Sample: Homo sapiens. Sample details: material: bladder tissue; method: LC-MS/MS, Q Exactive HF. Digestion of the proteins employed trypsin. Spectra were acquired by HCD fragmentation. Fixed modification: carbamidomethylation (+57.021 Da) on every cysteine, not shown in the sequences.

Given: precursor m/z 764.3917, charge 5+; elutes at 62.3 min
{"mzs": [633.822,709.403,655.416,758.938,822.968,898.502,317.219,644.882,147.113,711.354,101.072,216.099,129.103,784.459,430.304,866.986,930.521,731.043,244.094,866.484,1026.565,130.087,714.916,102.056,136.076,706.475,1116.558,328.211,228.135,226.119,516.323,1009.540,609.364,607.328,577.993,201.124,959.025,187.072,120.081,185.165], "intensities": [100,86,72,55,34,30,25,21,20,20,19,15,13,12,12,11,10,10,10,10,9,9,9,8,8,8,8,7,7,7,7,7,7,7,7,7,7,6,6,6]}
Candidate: KRKPPVPLDWAEVQSQGEETNASDQQNEPQLGLK picked at isotope +1
Match confidence: fairly high, 90%
Formula: C164H262N48O57
Share of listed intensity explained: 75%
Bonds covered: 17 of 33
Protein's organism: Homo sapiens
Observed mass: 3816.922 Da (M+1 peak)
Order not fixed by the main ion series: K1-V6, P7-D9, E18-Q25, P29-Q30, G32-L33
Peak annotations:
- 101.072: imm. Q
- 102.056: imm. E
- 129.103: y1-H2O
- 130.087: y1-NH3
- 147.113: y1
- 187.072: int. GE
- 216.099: int. QS
- 226.119: int. PQ
- 228.135: int. VQ
- 244.094: int. DQ
- 317.219: y3
- 328.211: y6^2+
- 430.304: y4
- 516.323: b9^2+
- 577.993: b15^3+
- 609.364: b10^2+
- 644.882: b11^2+
- 655.416: y6
- 706.475: b6
- 709.403: b12^2+
- 758.938: b13^2+
- 784.459: y7
- 822.968: b14^2+
- 866.484: b15^2+
- 866.986: b15^2+ isotope
- 898.502: y8
- 930.521: b16^2+
- 959.025: b17^2+
- 1009.540: y9-NH3
- 1026.565: y9